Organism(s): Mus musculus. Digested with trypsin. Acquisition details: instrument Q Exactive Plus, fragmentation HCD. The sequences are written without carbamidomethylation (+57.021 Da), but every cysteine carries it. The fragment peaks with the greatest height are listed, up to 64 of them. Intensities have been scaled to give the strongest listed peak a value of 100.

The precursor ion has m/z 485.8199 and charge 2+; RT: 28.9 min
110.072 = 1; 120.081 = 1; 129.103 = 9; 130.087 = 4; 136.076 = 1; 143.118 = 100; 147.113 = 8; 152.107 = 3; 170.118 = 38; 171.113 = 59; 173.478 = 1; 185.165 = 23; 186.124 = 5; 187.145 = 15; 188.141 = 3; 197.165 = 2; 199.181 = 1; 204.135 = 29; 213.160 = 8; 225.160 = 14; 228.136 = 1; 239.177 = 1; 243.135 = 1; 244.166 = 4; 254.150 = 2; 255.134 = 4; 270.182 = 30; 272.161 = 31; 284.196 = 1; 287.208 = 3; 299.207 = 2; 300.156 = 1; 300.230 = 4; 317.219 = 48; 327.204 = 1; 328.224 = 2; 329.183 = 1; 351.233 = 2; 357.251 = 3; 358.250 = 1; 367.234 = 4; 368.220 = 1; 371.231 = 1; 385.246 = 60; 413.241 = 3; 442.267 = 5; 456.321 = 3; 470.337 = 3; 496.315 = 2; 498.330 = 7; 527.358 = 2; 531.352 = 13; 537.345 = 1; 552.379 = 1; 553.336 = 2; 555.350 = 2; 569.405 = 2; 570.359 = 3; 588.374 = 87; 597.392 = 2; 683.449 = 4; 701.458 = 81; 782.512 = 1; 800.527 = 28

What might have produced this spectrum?
GLVLGK[+86.0368]LGK (very likely, 90%)

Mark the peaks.
143.118 [a2] | 588.374 [y5] | 701.458 [y6] | 385.246 [internal-LGK[+86.0368]] | 171.113 [b2] | 317.219 [y3] | 272.161 [internal-GK[+86.0368]] | 270.182 [b3] | 204.135 [y2] | 800.527 [y7] | 185.165 [internal-LV-CO] | 531.352 [y4] | 129.103 [y1-H2O] | 213.160 [internal-LV] | 147.113 [y1] | 498.330 [internal-LGK[+86.0368]L] | 442.267 [internal-GK[+86.0368]LG] | 186.124 [y2-H2O] | 244.166 [internal-GK[+86.0368]-CO] | 300.230 [internal-K[+86.0368]L-CO] | 130.087 [y1-NH3] | 299.207 [y3-H2O] | 351.233 [y6++] | 328.224 [internal-K[+86.0368]L]